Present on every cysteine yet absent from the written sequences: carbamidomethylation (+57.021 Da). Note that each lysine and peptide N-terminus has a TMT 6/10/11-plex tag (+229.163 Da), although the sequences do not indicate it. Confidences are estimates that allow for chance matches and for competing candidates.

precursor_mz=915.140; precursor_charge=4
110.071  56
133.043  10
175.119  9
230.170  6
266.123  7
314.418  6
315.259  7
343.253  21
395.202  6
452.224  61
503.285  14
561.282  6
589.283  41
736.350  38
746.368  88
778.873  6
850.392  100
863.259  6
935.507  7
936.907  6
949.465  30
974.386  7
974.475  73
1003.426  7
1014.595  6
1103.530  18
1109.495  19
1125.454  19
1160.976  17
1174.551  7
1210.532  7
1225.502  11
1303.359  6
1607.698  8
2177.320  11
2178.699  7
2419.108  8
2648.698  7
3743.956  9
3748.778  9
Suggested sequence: LCQDIDECESGAHQCSEAQTCVNFHGGYR
Match probability: 99%
Other candidates: none
PTMs: only the fixed ones | Elemental formula: C145[13C]4H226N45[15N]O54S4 | Calculated mass: 3656.5340 Da | Explained intensity: 79% | From protein: EGF-containing fibulin-like extracellular matrix protein 2 (EFEMP2, O95967) | Organism: Homo sapiens | Measured neutral mass: 3656.531 Da
Peak assignments:
110.071  56 Imm-H
133.043  10 Imm-C(cam)
175.119  9 y1
230.170  6 tag ion
266.123  7 internal HQ
314.418  6 unknown
315.259  7 a1
343.253  21 b1
395.202  6 y3
452.224  61 y4
503.285  14 b2
561.282  6 unknown
589.283  41 y5
736.350  38 y6
746.368  88 b4
778.873  6 unknown
850.392  100 y7
863.259  6 unknown
935.507  7 unknown
936.907  6 b14++
949.465  30 y8
974.386  7 unknown
974.475  73 b6
1003.426  7 unknown
1014.595  6 unknown
1103.530  18 b7
1109.495  19 y9
1125.454  19 unknown
1160.976  17 unknown
1174.551  7 unknown
1210.532  7 y10
1225.502  11 unknown
1303.359  6 unknown
1607.698  8 b12
2177.320  11 unknown
2178.699  7 unknown
2419.108  8 unknown
2648.698  7 unknown
3743.956  9 unknown
3748.778  9 unknown

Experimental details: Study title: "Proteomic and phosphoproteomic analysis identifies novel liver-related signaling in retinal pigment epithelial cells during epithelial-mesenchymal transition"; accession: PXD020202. The sample was prepared from Homo sapiens. Sample details: strain: hiPSC-derived retinal pigment epithelium (from IMR-90 fibroblast iPSCs); material: cells. Proteolysis was carried out with trypsin. Data were collected on Q Exactive. Multiply charged fragments may be listed at their singly charged m/z, since the data were charge-deconvoluted.